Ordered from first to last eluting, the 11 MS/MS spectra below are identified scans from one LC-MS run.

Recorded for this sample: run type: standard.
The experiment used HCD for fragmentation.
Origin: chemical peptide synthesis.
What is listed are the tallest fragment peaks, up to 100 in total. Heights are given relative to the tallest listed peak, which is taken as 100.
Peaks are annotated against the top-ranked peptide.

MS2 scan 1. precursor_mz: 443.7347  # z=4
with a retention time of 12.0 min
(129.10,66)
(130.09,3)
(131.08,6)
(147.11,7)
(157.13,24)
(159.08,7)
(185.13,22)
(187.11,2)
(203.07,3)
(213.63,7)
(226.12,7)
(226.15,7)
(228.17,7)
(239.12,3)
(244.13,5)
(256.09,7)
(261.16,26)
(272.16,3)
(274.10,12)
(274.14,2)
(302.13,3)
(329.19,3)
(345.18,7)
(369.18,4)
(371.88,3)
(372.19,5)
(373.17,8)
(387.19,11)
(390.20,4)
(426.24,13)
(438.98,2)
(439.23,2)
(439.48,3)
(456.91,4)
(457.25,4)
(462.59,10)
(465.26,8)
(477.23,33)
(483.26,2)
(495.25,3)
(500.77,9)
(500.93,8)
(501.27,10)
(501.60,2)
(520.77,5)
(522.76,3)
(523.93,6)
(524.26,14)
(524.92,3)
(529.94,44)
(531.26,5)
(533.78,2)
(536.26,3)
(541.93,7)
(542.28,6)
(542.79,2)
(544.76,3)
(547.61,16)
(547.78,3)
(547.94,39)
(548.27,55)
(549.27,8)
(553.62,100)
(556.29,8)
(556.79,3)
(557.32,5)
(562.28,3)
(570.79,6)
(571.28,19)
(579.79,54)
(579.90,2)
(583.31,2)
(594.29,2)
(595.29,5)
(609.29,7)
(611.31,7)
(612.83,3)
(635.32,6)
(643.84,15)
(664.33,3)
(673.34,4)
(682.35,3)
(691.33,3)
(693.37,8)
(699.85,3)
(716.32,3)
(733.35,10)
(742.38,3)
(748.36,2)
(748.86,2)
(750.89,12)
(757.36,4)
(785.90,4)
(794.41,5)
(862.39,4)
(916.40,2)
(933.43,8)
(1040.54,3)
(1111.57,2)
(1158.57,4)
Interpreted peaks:
ion	m/z
y1 +K	147.11
y2 +N	261.16
y2++	131.08
y3 +E	390.20
y4 +S	477.23
y4++	239.12
y5 +A	548.27
y7 +GQ	733.35
y8 +E	862.39
y9 +A	933.43
y10++ +K	531.26
y11 +P	1158.57
y11++	579.79
y12++ +K	643.84
y13++ +V	693.37
y13+++	462.59
y14++ +D	750.89
y14+++	500.93
y15++ +S	794.41
y15+++	529.94
y16+++ +A	553.62
b2 +IA	185.13
b3 +S	272.16
b4 +D	387.19
b12++	612.83
y1-H2O	129.10
y1-NH3	130.09
y2-NH3	244.13
y3-H2O	372.19
y3-NH3	373.17
y7-NH3	716.32
y9-NH3	916.40
y10-NH3++	522.76
y11-H2O++	570.79
y11-NH3++	571.28
y12-NH3++	635.32
y14-NH3++	742.38
y15-NH3++	785.90
b4-H2O	369.18
a2	157.13
prec-H2O++++	439.23
prec-NH3++++	439.48
int AS	159.08
int SD	203.07
int KP	226.15
int VK	228.17
int ASD-H2O	256.09
int ASD	274.10
int SDV	302.13
int PKAEG	483.26
int PKAEGQ	611.31
Proposed peptide: IASDVKPKAEGQASENK (99%)
Error: -0.8 ppm; Share of listed intensity explained: 71%

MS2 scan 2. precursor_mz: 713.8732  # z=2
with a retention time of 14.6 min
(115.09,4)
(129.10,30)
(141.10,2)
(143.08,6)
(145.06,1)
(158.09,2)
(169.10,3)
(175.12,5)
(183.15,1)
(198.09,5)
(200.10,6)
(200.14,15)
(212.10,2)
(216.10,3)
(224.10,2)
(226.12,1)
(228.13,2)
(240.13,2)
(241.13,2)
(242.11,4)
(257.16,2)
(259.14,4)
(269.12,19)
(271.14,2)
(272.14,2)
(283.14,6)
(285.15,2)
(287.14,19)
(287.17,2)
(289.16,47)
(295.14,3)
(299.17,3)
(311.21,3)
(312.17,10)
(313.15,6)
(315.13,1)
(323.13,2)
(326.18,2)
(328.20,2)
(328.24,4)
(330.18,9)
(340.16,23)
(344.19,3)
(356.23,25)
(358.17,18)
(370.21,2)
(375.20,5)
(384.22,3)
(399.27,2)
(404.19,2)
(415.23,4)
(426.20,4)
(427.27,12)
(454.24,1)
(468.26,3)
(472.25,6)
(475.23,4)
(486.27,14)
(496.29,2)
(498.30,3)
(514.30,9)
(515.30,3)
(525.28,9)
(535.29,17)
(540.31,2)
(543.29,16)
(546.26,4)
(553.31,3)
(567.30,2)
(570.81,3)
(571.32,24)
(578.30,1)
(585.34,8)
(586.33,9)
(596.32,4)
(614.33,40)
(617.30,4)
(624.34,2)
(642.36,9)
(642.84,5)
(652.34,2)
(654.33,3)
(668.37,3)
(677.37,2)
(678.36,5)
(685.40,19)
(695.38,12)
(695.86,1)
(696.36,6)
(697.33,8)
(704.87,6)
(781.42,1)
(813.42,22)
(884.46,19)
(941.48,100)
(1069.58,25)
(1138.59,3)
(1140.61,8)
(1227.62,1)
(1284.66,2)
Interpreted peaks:
ion	m/z
y1 +R	175.12
y3 +GG	289.16
y4 +D	404.19
y5 +A	475.23
y6 +A	546.26
y7 +A	617.30
y9 +VP	813.42
y10 +A	884.46
y11 +G	941.48
y12 +K	1069.58
y12++	535.29
y13 +A	1140.61
y13++	570.81
y15 +GS	1284.66
y15++	642.84
y16++ +A	678.36
b2 +AA	143.08
b3 +G	200.10
b4 +S	287.14
b5 +A	358.17
b6 +K	486.27
b7 +G	543.29
b8 +A	614.33
b14	1138.59
y1-NH3	158.09
y3-NH3	272.14
y8-NH3	697.33
b4-H2O	269.12
b5-H2O	340.16
b6-H2O	468.26
b7-H2O	525.28
b8-H2O	596.32
b9-H2O	695.38
a2	115.09
a4	259.14
a5	330.18
a7	515.30
a8	586.33
prec-H2O++	704.87
int PA-CO	141.10
int GS	145.06
int PA	169.10
int AGS-H2O	198.09
int AK	200.14
int AGS	216.10
int GAV	228.13
int PAA	240.13
int AKG	257.16
int SAK	287.17
int AADG	315.13
int AKGA	328.20
int GSAK	344.19
int KGAV	356.23
int PAAAD	426.20
Proposed peptide: AAGSAKGAVPAAADGGR (99%)
Error: -0.4 ppm; Share of listed intensity explained: 72%

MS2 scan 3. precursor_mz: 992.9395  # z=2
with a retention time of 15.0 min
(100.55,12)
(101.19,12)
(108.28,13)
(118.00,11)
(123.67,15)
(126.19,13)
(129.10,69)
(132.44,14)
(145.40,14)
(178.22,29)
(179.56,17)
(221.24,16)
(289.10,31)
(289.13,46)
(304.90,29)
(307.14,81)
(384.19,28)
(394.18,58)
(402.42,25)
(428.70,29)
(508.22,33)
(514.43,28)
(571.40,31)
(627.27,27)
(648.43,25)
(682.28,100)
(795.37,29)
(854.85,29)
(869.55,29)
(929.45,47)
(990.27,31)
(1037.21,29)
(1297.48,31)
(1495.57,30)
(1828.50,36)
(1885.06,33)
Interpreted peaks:
ion	m/z
y2 +C(cam)K	307.14
y3 +S	394.18
y4 +N	508.22
y6 +SS	682.28
y7 +I	795.37
b2 +KC(cam)	289.13
y1-H2O	129.10
Proposed peptide: KC(cam)QEQSSNVEISSNSC(cam)K (90%)
Error: +0.9 ppm; Share of listed intensity explained: 37%

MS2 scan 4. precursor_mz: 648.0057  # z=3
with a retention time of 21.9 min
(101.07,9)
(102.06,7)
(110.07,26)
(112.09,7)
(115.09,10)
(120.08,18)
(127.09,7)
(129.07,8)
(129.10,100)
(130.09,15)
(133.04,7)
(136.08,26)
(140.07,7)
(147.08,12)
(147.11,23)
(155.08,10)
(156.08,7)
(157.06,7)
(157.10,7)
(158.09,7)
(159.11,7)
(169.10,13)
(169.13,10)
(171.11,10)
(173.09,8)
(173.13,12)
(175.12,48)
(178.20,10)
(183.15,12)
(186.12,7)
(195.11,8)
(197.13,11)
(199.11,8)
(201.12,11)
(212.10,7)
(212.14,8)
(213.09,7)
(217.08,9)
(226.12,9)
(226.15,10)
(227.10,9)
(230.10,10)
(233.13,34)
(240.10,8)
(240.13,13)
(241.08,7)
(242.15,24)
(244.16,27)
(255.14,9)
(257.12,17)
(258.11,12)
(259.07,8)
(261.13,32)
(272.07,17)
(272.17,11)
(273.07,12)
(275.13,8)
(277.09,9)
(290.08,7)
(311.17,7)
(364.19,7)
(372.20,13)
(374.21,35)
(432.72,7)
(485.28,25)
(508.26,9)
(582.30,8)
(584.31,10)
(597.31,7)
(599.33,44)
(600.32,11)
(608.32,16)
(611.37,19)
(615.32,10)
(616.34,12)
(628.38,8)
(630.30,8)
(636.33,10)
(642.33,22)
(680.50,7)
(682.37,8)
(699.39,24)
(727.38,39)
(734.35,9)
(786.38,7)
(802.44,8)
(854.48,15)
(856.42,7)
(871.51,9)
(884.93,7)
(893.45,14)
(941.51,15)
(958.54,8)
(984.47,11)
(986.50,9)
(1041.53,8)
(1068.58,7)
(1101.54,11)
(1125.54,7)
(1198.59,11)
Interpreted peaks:
ion	m/z
y1 +R	175.12
y2 +P	272.17
y5 +SLR	628.38
y8 +GSV	871.51
y9 +S	958.54
y11++ +PC(cam)	608.32
y16++	893.45
b3 +RNT	372.20
b4 +L	485.28
b5 +N	599.33
b6 +Q	727.38
b6++	364.19
b8 +PC(cam)	984.47
y1-NH3	158.09
y2-NH3	255.14
y5-NH3	611.37
y8-NH3	854.48
y9-NH3	941.51
y10-NH3	1101.54
y11-NH3	1198.59
y16-NH3++	884.93
b5-NH3	582.30
a6	699.39
prec-NH3+++	642.33
Q immonium	101.07
R-NH3 immonium	112.09
C(cam) immonium	133.04
Proposed peptide: RNTLNQPC(cam)SGSVSLRPR (99%)
Error: -0.5 ppm; Share of listed intensity explained: 31%

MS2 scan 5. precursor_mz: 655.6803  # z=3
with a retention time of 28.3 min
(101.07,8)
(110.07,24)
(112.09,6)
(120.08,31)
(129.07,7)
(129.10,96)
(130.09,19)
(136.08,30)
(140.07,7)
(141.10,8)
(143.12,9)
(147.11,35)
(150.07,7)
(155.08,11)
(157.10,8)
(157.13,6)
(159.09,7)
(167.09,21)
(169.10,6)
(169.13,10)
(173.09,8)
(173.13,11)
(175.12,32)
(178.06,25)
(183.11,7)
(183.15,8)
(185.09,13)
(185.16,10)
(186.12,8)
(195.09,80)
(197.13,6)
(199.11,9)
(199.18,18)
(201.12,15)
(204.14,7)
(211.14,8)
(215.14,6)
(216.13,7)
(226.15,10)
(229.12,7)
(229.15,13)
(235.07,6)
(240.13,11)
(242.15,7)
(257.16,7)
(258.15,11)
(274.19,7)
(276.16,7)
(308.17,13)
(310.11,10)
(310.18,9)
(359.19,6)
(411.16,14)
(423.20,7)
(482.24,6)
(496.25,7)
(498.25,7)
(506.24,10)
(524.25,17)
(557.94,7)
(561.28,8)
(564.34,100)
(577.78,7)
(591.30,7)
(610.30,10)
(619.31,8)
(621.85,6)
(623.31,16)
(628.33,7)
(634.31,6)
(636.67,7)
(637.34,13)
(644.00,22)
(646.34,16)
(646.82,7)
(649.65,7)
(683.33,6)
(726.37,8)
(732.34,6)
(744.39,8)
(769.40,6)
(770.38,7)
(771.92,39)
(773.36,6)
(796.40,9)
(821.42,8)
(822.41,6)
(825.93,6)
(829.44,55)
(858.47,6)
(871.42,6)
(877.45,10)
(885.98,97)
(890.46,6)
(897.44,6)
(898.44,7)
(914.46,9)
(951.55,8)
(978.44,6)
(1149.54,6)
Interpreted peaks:
ion	m/z
y1 +R	175.12
y9++	564.34
y10++ +D	621.85
y13++ +SVN	771.92
y14++ +D	829.44
y15++ +L	885.98
y16+++ +H	636.67
b2 +GH	195.09
b3 +L	308.17
b4 +D	423.20
a2	167.09
Q immonium	101.07
H immonium	110.07
R-NH3 immonium	112.09
Proposed peptide: GHLDSVNDLRTQNQVLR (90%)
Error: +0.1 ppm; Share of listed intensity explained: 35%

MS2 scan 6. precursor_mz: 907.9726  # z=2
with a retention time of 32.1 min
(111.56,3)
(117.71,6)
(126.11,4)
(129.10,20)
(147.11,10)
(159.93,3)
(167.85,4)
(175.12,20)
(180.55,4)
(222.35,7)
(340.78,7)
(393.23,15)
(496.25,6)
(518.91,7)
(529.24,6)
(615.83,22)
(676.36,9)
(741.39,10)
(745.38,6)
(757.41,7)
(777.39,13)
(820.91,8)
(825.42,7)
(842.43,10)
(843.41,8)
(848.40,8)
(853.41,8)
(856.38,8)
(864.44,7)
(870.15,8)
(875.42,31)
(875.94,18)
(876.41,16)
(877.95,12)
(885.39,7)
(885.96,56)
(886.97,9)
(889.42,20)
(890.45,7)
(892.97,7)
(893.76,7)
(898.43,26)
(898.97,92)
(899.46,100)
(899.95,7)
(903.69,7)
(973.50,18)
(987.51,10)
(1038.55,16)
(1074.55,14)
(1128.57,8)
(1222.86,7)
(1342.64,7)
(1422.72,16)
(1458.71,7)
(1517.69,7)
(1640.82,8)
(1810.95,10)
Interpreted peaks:
ion	m/z
y1 +R	175.12
y3 +AF	393.23
y7	777.39
y9 +PV	973.50
y10 +T	1074.55
y11++ +R	615.83
b7	741.39
b8 +T	842.43
b10 +PV	1038.55
b14	1422.72
b16 +AF	1640.82
b16++	820.91
b8-NH3	825.42
prec-H2O++	898.97
prec-NH3++	899.46
Proposed peptide: PGTSLERTPVPSAEAFR (90%)
Error: -0.9 ppm; Share of listed intensity explained: 46%

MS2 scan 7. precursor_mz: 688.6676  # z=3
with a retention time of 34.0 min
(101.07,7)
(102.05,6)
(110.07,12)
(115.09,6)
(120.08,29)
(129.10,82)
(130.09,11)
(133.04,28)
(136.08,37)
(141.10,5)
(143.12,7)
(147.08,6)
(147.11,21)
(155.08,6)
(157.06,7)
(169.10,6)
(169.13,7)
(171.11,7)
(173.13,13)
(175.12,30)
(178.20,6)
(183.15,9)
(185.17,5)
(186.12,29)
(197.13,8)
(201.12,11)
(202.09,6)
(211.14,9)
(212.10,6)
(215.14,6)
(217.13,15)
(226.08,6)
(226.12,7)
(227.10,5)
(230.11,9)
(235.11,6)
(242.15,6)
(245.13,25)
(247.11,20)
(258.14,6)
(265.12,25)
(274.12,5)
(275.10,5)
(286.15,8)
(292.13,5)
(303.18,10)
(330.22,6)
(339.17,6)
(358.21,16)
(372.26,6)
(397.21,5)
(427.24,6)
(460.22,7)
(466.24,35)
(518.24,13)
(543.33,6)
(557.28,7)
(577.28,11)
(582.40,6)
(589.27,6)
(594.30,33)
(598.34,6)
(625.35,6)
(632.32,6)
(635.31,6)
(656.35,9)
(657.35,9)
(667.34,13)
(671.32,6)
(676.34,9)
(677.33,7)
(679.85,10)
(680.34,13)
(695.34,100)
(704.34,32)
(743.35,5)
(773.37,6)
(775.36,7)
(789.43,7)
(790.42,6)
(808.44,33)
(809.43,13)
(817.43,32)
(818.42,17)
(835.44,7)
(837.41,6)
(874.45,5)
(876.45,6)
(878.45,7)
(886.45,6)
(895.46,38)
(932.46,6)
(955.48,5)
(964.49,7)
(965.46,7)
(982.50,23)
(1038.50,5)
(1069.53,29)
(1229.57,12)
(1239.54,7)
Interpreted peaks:
ion	m/z
y1 +R	175.12
y2 +Q	303.18
y3 +Y	466.24
y4 +Q	594.30
y5 +T	695.34
y6 +L	808.44
y7 +S	895.46
y8 +S	982.50
y9 +S	1069.53
y10 +C(cam)	1229.57
y15++	886.45
b7	835.44
y2-NH3	286.15
y4-NH3	577.28
y5-H2O	677.33
y5-H2O++	339.17
y6-H2O	790.42
y7-NH3	878.45
y8-H2O	964.49
y8-NH3	965.46
b2-H2O	275.10
b4-H2O	460.22
b5-H2O	557.28
b6-H2O	704.34
b7-H2O	817.43
b7-NH3	818.42
b11-NH3	1239.54
a1	102.05
a2	265.12
int SL-CO	173.13
int GK	186.12
int LT-H2O	197.13
int SL	201.12
int TQ-H2O	212.10
int LT	215.14
int PF-CO	217.13
int TQ	230.11
int PF	245.13
int IC(cam)	274.12
int QY	292.13
int PFI	358.21
int PFIC(cam)	518.24
Q immonium	101.07
F immonium	120.08
C(cam) immonium	133.04
Y immonium	136.08
Proposed peptide: EYGKPFIC(cam)SSSLTQYQR (99%)
Error: +1.3 ppm; Share of listed intensity explained: 63%

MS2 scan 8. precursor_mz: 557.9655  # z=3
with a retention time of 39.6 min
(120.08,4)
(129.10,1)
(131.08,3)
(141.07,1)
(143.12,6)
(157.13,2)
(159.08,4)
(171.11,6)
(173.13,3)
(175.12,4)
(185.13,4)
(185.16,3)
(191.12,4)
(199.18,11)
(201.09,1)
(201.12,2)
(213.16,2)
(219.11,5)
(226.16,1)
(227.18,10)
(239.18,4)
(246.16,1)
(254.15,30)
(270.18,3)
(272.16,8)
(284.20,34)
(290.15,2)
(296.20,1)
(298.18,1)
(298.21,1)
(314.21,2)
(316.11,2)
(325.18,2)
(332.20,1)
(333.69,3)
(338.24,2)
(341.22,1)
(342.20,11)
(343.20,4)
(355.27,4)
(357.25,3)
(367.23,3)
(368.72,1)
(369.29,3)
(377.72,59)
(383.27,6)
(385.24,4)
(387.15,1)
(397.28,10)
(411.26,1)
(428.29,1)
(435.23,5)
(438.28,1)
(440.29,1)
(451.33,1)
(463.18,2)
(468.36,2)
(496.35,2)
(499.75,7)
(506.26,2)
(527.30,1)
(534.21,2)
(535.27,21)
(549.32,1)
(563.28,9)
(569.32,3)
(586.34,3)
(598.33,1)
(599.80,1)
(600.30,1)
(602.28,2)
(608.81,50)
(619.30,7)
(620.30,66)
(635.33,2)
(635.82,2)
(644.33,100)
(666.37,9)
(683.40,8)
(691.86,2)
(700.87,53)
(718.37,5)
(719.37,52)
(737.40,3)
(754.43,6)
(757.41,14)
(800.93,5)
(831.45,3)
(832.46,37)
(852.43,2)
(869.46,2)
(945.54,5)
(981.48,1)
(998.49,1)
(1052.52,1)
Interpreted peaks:
ion	m/z
y1 +R	175.12
y2 +A	246.16
y5 +PSR	586.34
y6 +P	683.40
y6++	342.20
y7 +A	754.43
y7++	377.72
y8 +D	869.46
y8++	435.23
y9 +E	998.49
y9++	499.75
y10++ +A	535.27
y11++ +F	608.81
y12++ +A	644.33
y13++ +L	700.87
y14++ +L	757.41
y15++ +S	800.93
b2 +AS	159.08
b3 +L	272.16
b4 +L	385.24
y5-NH3	569.32
y6-NH3	666.37
y6-NH3++	333.69
y7-NH3	737.40
y7-H2O++	368.72
y8-NH3	852.43
y9-NH3	981.48
y10-NH3	1052.52
y11-H2O++	599.80
y11-NH3++	600.30
y12-H2O++	635.33
y12-NH3++	635.82
y13-H2O++	691.86
b2-H2O	141.07
b3-H2O	254.15
b4-H2O	367.23
b5-H2O	438.28
a2	131.08
a4	357.25
int LA-CO	157.13
int SL-CO	173.13
int LA	185.13
int AF-CO	191.12
int LL-CO	199.18
int AE	201.09
int SL	201.12
int AF	219.11
int LL	227.18
int AFA	290.15
int SLL-H2O	296.20
int LLA	298.21
int SLL	314.21
int AED	316.11
int LAF	332.20
int AEDA	387.15
int FAED	463.18
F immonium	120.08
Proposed peptide: ASLLAFAEDAPPSRAR (99%)
Error: +0.4 ppm; Share of listed intensity explained: 63%

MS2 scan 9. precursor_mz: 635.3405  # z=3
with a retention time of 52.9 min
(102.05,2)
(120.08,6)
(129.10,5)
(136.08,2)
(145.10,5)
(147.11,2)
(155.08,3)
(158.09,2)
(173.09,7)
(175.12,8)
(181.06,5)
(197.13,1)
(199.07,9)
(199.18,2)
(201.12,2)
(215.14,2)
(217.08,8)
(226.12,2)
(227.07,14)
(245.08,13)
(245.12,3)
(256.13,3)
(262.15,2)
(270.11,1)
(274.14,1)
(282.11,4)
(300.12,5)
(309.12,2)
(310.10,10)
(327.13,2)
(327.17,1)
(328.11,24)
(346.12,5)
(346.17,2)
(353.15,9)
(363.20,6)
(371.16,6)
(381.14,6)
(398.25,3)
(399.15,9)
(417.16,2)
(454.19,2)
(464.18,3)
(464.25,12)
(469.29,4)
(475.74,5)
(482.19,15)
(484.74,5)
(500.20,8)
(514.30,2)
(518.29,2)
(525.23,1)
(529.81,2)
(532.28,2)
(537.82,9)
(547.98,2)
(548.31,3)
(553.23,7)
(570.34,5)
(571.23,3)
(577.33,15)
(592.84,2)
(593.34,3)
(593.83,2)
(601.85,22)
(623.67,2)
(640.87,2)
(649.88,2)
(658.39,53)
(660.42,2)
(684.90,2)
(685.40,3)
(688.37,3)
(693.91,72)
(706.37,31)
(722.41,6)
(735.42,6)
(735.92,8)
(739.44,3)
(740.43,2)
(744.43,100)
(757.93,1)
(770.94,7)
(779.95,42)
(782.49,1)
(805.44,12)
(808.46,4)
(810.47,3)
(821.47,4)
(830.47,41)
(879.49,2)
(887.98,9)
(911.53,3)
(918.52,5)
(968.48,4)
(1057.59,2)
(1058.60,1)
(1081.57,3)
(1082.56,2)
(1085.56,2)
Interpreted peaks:
ion	m/z
y1 +R	175.12
y2 +S	262.15
y3 +T	363.20
y4 +T	464.25
y5 +L	577.33
y6 +E	706.37
y7 +V	805.44
y8 +L	918.52
y9++ +R	537.82
y10++ +Q	601.85
y11++ +L	658.39
y12++ +A	693.91
y13++ +T	744.43
y14++ +A	779.95
y15++ +T	830.47
y16++ +D	887.98
b2 +ED	245.08
b3 +T	346.12
b4 +A	417.16
y1-NH3	158.09
y2-NH3	245.12
y3-NH3	346.17
y6-H2O	688.37
y10-H2O++	592.84
y11-NH3++	649.88
y12-H2O++	684.90
y12-NH3++	685.40
y13-H2O++	735.42
y13-NH3++	735.92
y14-H2O++	770.94
y15-H2O++	821.47
b2-H2O	227.07
b3-H2O	328.11
b4-H2O	399.15
b5-H2O	500.20
b6-H2O	571.23
b9-H2O	968.48
b9-H2O++	484.74
b10-H2O	1081.57
a1	102.05
a2	217.08
int TA-CO	145.10
int TA-H2O	155.08
int TA	173.09
int LT-H2O	197.13
int LT	215.14
int TAT-H2O	256.13
int TAT	274.14
int LQR	398.25
int ALQR	469.29
y10-H2O++ iso1	593.34
Proposed peptide: EDTATALQRLVELTTSR (99%)
Error: -0.7 ppm; Share of listed intensity explained: 78%

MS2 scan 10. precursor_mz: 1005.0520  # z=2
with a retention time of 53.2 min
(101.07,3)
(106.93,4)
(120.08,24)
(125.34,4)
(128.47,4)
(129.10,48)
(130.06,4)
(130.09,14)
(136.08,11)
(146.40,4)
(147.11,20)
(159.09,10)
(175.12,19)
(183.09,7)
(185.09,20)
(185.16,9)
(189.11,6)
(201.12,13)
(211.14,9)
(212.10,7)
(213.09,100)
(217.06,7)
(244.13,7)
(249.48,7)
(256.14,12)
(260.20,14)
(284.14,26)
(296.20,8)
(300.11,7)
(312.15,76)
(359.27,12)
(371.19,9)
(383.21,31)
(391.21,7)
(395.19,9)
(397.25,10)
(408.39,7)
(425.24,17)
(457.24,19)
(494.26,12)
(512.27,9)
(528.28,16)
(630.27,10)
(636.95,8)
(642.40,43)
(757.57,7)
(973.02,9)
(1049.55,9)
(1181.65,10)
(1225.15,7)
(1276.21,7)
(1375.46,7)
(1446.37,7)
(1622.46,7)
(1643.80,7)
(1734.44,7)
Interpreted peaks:
ion	m/z
y1 +K	147.11
y2 +I	260.20
y3 +V	359.27
y5 +PW	642.40
b2 +PD	213.09
b3 +V	312.15
b4 +I	425.24
b5 +S	512.27
y1-H2O	129.10
y1-NH3	130.09
b5-H2O	494.26
a2	185.09
a4	397.25
int IS	201.12
int KD	244.13
int PW-CO	256.14
int PW	284.14
int LEQ	371.19
int PWV	383.21
Q immonium	101.07
W immonium	159.09
Proposed peptide: PDVISLLEQEKDPWVIK (99%)
Error: +0.7 ppm; Share of listed intensity explained: 63%

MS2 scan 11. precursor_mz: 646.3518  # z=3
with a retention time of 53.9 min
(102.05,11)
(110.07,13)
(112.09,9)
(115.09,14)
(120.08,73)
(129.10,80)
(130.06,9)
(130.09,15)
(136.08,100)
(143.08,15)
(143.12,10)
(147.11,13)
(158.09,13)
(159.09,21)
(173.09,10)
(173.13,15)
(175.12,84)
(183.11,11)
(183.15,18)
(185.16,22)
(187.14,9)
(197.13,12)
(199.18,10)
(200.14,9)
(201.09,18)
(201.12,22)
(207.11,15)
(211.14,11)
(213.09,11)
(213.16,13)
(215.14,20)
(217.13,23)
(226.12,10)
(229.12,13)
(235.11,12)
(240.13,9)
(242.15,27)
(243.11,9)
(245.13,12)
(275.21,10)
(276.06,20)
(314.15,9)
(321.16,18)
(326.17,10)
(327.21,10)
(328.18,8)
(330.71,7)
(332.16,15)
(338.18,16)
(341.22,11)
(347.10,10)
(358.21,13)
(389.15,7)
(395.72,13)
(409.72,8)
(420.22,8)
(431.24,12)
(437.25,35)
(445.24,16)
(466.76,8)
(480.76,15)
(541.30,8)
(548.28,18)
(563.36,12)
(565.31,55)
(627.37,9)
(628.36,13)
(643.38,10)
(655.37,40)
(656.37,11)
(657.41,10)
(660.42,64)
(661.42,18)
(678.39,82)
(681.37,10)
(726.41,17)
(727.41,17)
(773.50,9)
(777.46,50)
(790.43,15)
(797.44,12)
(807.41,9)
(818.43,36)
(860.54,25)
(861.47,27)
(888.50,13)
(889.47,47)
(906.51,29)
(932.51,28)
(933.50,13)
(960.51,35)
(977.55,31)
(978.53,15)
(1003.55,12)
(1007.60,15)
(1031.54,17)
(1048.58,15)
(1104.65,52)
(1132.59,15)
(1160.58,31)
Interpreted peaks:
ion	m/z
y1 +R	175.12
y2 +Y	338.18
y3 +V	437.25
y4 +Q	565.31
y5 +L	678.39
y6 +V	777.46
y7 +E	906.51
y8 +A	977.55
y9 +A	1048.58
b3 +GLR	327.21
b6 +WAA	655.37
b6++	328.18
b7 +Y	818.43
b7++	409.72
b8 +A	889.47
b8++	445.24
b9 +A	960.51
b9++	480.76
b10 +A	1031.54
b11 +E	1160.58
y1-NH3	158.09
y2-NH3	321.16
y3-NH3	420.22
y4-NH3	548.28
y7-H2O	888.50
a2	143.12
a7	790.43
a8	861.47
a9	932.51
a10	1003.55
a11	1132.59
int AA-CO	115.09
int AA	143.08
int AE-CO	173.09
int VL-CO	185.16
int AE	201.09
int EV-CO	201.12
int AY-CO	207.11
int VL	213.16
int EV	229.12
int AY	235.11
int LQ	242.15
int VLQ	341.22
E immonium	102.05
R-NH3 immonium	112.09
Y immonium	136.08
W immonium	159.09
Proposed peptide: GLRWAAYAAAEVLQVYR (99%)
Error: +0.9 ppm; Share of listed intensity explained: 57%